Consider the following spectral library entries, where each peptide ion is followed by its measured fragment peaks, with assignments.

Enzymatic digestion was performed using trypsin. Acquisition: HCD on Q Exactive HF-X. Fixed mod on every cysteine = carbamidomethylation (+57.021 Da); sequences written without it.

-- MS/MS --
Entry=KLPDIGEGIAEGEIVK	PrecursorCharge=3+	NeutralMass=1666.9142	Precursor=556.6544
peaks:
[101.073,34]
[102.057,10] imm(E)
[104.054,9]
[110.073,9]
[120.083,100]
[129.104,29] y(1)-H2O
[130.088,12] y(1)-NH3
[136.078,12]
[143.120,14]
[145.063,17]
[147.115,25] y(1)
[162.090,8]
[173.095,8]
[176.109,11]
[186.090,9]
[187.074,10]
[201.090,9]
[217.100,10]
[221.132,42]
[235.111,20]
[242.189,6] b(2)
[246.185,11] y(2)
[247.114,7]
[249.127,15]
[249.163,9]
[257.165,10]
[258.148,15]
[263.106,37]
[273.123,18]
[275.175,19] b(5)-H2O 2+
[277.160,7]
[300.160,8] int IGE
[300.936,7]
[326.175,8] int LPD
[376.192,14]
[390.201,9]
[422.247,17]
[454.273,6] b(4)
[461.241,18]
[475.277,9]
[512.240,6] int PDIGE
[521.316,9]
[545.337,28] y(5)
[564.801,10]
[569.265,8] int PDIGEG
[574.328,31]
[630.373,6]
[631.371,7]
[674.381,26] y(6)
[691.426,16]
[692.428,17]
[721.402,13]
[737.392,33]
[745.419,64] y(7)
[782.453,6] a(8)
[810.446,38] b(8)
[838.494,13]
[839.497,23]
[850.478,24]
[915.524,7] y(9)
[923.529,11] b(9)
[953.535,6]
[965.505,14]
[991.536,6]
Estimated probability: 99%

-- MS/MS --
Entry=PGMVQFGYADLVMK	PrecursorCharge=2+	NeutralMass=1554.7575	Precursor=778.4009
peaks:
[104.055,26] imm(M)
[120.083,24] imm(F)
[129.104,22] y(1)-H2O
[130.088,7] y(1)-NH3
[136.078,10] imm(Y)
[147.115,19] y(1)
[155.084,38] b(2)
[159.094,4]
[172.118,26]
[203.124,5]
[217.140,100]
[226.122,5]
[228.138,5] int VQ
[230.080,4]
[233.167,4]
[245.135,24]
[258.125,6]
[260.146,4] y(2)-H2O
[262.122,5]
[275.176,5]
[278.157,27] y(2)
[286.126,54] b(3)
[300.937,5]
[321.160,7]
[357.200,24] a(4)
[359.123,5]
[377.151,6]
[377.227,8] y(3)
[385.196,20] b(4)
[389.219,11]
[397.159,5]
[402.224,4]
[457.254,6]
[468.234,5]
[490.311,12] y(4)
[506.190,4]
[513.257,14] b(5)
[575.301,14]
[581.320,6]
[605.346,5] y(5)
[619.319,4]
[660.325,6] b(6)
[676.376,7] y(6)
[688.392,5]
[720.286,4]
[740.401,6]
[792.379,4]
[839.443,6] y(7)
[896.466,28] y(8)
[913.502,22]
[971.003,4]
[1026.592,5]
[1036.504,13]
[1043.539,26] y(9)
[1062.487,4]
[1066.477,14] b(10)
[1141.619,8]
[1154.571,12] y(10)-NH3
[1171.596,15] y(10)
[1179.564,7] b(11)
[1269.714,7]
[1270.681,13]
[1278.633,4] b(12)
[1458.744,4] y(13)
Estimated probability: 99%